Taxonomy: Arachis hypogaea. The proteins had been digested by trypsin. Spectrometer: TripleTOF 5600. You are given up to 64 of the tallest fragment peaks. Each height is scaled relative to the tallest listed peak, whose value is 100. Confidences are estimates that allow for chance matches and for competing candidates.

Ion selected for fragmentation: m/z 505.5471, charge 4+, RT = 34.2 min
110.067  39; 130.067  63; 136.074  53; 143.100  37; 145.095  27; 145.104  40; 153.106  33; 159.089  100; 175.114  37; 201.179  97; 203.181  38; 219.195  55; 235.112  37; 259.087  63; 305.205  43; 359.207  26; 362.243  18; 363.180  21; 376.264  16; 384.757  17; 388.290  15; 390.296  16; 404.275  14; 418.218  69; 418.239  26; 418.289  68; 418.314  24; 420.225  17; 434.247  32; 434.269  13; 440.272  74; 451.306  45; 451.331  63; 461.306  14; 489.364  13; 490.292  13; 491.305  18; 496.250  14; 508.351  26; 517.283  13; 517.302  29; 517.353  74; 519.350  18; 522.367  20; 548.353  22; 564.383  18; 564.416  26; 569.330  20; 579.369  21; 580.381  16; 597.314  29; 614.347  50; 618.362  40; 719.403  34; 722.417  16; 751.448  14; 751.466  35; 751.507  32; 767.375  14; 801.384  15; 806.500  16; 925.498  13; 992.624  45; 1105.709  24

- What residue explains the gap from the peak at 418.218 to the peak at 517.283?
  Peak-to-peak difference 99.065; matches valine (V), residue mass 99.068.

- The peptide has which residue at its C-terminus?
  Arginine, R.

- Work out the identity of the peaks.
    418.218 y3
  517.283 y4
  614.347 y5
  418.289 b1
  751.466 b4
  440.272 b5++
  992.624 b6
  1105.709 b7
  597.314 y5-NH3
  390.296 a1
  489.364 a2
  363.180 PHQ internal

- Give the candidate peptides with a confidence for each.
  [+304.2054]-LVPHQLIVSNPVWGR - near certain, 99%